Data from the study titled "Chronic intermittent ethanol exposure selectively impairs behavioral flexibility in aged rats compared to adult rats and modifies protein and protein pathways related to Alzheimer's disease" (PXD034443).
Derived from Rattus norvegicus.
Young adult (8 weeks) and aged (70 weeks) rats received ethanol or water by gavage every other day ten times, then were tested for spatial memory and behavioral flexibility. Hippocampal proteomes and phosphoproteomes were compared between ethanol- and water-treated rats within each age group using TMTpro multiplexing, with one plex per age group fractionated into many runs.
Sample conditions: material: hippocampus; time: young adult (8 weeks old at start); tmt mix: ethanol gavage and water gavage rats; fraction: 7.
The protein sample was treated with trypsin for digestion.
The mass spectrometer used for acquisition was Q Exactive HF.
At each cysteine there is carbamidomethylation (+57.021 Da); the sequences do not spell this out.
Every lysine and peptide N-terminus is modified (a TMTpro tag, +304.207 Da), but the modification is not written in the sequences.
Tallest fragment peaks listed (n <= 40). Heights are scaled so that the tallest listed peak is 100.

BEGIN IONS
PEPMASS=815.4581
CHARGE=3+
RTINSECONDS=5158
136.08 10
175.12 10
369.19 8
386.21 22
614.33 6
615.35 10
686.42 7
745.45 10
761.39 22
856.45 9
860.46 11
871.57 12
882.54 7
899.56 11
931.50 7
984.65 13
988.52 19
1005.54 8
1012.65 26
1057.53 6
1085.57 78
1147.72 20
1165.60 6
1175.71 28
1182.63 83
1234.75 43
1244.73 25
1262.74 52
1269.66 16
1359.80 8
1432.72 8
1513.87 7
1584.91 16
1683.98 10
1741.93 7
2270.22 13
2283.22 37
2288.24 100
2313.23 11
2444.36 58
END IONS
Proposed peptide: LREPVLYSPPGAVFVEPNR
Conf.: almost certain, 99%
Modifications: only the fixed ones | Calculated mass: 2443.3548 Da | Matched intensity: 76% | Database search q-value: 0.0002 | Protein match: SLIT and NTRK-like family, member 5 (Slitrk5, M0R9U3) | Protein's organism: Rattus norvegicus
Identified fragments:
y11+: 1182.63
y10+: 1085.57
p+: 2444.36
b8+: 1262.74
a8+: 1234.75
b7+: 1175.71
b6+: 1012.65
b8-H2O+: 1244.73
y6+: 761.39
y3+: 386.21
a7+: 1147.72
y9+: 988.52
y12+: 1269.66
b12+: 1584.91
a6+: 984.65
a5+: 871.57
y7+: 860.46
b5+: 899.56
Imm-Y: 136.08
b13+: 1683.98
y1+: 175.12
y13+: 1432.72
y3-NH3+: 369.19
b9+: 1359.80
b5-NH3+: 882.54
b3-NH3+: 686.42
b11+: 1513.87
y16+: 1741.93
y8+: 931.50
y11-NH3+: 1165.60
y5+: 614.33